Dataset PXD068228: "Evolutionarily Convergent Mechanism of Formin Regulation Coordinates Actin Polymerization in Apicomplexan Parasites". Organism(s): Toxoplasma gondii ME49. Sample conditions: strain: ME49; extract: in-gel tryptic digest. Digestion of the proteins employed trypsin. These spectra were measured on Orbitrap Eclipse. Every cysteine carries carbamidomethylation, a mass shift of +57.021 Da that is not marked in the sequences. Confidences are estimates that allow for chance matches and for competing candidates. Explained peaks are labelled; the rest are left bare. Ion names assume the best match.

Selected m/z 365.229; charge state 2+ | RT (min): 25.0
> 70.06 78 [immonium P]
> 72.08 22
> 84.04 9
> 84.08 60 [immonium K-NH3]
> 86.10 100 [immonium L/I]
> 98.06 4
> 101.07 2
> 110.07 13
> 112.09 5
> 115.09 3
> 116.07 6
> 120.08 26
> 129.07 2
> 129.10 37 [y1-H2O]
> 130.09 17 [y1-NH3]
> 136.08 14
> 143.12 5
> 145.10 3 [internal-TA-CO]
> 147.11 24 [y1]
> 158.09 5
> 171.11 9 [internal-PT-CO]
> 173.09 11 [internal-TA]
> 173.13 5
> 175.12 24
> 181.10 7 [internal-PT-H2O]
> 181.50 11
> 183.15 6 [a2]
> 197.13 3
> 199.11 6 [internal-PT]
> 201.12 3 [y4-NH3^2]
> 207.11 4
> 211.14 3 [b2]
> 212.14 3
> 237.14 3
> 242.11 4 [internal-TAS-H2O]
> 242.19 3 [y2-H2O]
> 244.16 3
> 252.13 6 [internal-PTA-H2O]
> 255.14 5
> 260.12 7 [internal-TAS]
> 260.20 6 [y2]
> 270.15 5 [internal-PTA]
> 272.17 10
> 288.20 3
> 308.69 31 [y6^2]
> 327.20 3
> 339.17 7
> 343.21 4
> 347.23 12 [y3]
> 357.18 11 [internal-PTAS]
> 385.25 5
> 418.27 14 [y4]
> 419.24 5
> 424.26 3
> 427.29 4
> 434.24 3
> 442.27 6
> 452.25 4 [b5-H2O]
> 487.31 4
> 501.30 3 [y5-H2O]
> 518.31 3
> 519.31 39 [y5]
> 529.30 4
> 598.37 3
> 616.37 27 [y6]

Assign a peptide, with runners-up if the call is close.
LPTASLK (very high, 99%)

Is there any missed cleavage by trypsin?
None were missed.

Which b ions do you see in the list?
b2.

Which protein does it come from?
Uncharacterized protein (TGME49_320010, A0A125YMQ2), residues 134 to 140.